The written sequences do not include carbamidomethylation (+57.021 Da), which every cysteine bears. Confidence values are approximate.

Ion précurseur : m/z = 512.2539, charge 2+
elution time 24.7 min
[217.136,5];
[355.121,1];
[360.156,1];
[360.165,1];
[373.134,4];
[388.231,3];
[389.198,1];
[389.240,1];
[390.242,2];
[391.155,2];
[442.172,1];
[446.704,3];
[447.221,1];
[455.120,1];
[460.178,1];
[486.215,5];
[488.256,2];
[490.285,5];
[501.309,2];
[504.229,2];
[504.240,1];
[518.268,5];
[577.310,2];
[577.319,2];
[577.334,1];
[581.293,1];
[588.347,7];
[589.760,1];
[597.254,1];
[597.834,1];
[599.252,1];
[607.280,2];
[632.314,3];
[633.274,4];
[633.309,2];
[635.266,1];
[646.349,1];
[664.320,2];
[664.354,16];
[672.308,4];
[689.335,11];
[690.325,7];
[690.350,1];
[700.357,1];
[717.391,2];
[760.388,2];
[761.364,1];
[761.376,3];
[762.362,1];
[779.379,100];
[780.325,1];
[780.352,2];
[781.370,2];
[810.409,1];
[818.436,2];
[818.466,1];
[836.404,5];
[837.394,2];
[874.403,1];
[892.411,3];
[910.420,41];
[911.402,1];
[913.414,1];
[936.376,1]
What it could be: {"LMDSSTIEK": "99%"}
PTMs: none
Theoretical neutral mass: 1022.4954 Da
Intensity explained: 61%
Backbone bonds with an ion: 6 of 8
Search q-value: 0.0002
From protein: Proteasome subunit alpha (NEF87_003031, A0ABY6HTK3)
Location: 59-67
Protein's organism: Candidatus Lokiarchaeum
Precursor neutral mass: 1022.493 Da
Residues the ladder does not order: I7-K9
Peak labels: 217.136 is a2, 360.156 is b3, 389.240 is y3, 446.704 is y8-H2O²⁺, 490.285 is y4, 577.319 is y5, 607.280 is a6, 635.266 is b6, 646.349 is y6-H2O, 664.354 is y6, 761.364 is y7-H2O, 762.362 is y7-NH3, 779.379 is y7, 892.411 is y8-H2O, 910.420 is y8

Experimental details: Sample: Candidatus Lokiarchaeum ossiferum. Experimental condition: material: formaldehyde-crosslinked cell lysate; treatment: IgG beads (control); extract: immunoprecipitation, on-bead digest. Protein cleavage by trypsin. Instrument | timsTOF HT.